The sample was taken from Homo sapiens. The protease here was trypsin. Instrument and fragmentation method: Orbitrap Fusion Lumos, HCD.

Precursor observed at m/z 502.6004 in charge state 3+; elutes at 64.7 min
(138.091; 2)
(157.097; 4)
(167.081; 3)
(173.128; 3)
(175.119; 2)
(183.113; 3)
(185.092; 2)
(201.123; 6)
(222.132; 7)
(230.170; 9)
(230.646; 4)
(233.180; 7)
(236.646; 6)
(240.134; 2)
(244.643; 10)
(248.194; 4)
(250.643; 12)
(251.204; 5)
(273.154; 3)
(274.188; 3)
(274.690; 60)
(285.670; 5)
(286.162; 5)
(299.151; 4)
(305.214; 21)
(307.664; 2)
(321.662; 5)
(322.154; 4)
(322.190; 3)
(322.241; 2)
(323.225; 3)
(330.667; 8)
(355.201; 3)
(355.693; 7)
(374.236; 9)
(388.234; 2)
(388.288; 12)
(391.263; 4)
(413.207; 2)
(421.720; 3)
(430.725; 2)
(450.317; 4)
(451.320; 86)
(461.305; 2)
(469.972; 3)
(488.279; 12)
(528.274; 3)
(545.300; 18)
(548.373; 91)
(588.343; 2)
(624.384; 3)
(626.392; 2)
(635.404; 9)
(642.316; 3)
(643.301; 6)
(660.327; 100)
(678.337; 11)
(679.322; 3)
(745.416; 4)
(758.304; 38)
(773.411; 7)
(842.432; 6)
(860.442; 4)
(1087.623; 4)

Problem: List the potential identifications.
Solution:
1. (+304.21)-S(+79.97)NGDLSPK(+304.21) (high)

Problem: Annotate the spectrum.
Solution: 451.32 y_1 | 548.37 y_2 | 274.69 y_2^2 | 635.40 y_3 | 758.30 b_4 | 488.28 b_2-H3PO4 | 545.30 b_3-H3PO4 | 660.33 b_4-H3PO4 | 773.41 b_5-H3PO4 | 860.44 b_6-H3PO4 | 157.10 internal SP-CO | 167.08 internal SP-H2O | 173.13 internal LS-CO | 183.11 internal LS-H2O | 185.09 internal SP | 201.12 internal LS | 305.21 cleaved tag

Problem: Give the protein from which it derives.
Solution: MARCKS-related protein (MARCKSL1, P49006), residues 36 to 43.